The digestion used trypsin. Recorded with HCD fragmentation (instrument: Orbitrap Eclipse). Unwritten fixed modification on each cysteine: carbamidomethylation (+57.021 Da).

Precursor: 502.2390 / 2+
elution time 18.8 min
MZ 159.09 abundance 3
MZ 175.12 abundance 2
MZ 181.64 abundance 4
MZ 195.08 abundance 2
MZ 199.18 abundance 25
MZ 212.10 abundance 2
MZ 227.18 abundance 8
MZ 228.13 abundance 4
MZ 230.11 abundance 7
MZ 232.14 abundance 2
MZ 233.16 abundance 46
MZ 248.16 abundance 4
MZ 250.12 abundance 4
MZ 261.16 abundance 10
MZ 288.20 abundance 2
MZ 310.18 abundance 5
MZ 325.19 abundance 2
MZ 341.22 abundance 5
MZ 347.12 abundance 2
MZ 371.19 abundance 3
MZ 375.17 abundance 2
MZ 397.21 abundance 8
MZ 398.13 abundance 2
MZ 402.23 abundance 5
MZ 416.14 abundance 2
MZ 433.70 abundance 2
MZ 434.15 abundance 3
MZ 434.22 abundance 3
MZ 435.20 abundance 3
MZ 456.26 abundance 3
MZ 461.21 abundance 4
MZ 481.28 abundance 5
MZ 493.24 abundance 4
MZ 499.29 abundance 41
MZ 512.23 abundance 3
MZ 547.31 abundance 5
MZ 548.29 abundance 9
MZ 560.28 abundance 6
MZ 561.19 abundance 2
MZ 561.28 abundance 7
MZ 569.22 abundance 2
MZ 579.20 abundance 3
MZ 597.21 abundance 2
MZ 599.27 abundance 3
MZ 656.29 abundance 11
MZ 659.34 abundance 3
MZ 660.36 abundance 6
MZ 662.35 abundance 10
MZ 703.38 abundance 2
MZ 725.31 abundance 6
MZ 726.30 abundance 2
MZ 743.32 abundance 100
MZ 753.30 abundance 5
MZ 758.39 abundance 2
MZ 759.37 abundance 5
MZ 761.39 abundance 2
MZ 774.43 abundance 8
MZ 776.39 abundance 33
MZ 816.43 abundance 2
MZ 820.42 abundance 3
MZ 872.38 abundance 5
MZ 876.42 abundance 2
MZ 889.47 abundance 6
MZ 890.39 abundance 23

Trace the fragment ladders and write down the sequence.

A precursor at m/z 502.2390 with charge 2+ means a neutral mass of 1002.463 Da.

y series from the C-terminal end, starting value H2O + H+ (19.018):
y2 310.18: +291.16 = a gap (could be K + Y, in either order)
y3 397.21: +87.03 = S
y4 512.23: +115.02 = D
y5 599.27: +87.04 = S
y6 656.29: +57.02 = G
y7 743.32: +87.03 = S
y8 890.39: +147.07 = F
Subtracting the last y ion from MH+: 113.08 = L/I

Result: LFSGSDS<291.16>, incomplete where a mass is shown. Read L as L or I.

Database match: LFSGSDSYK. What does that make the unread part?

The gap of 291.16 is YK, calculated 291.158.
Calculated mass 1002.466 Da; observed 1002.463 Da.

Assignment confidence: very strong, 99%
Peak labels: 233.16: a2+ | 261.16: b2+ | 310.18: y2+ | 347.12: int. SGSD | 397.21: y3+ | 512.23: y4+ | 599.27: y5+ | 656.29: y6+ | 725.31: y7-H2O+ | 726.30: y7-NH3+ | 743.32: y7+ | 872.38: y8-H2O+ | 890.39: y8+
Further peaks fit a co-eluting peptide: IINYPPGTK [z=2] - 227.18: b2+ | 248.16: y2+ | 341.22: b3+ | 402.23: y4+ | 499.29: y5+ | 662.35: y6+ | 776.39: y7+ | 889.47: y8+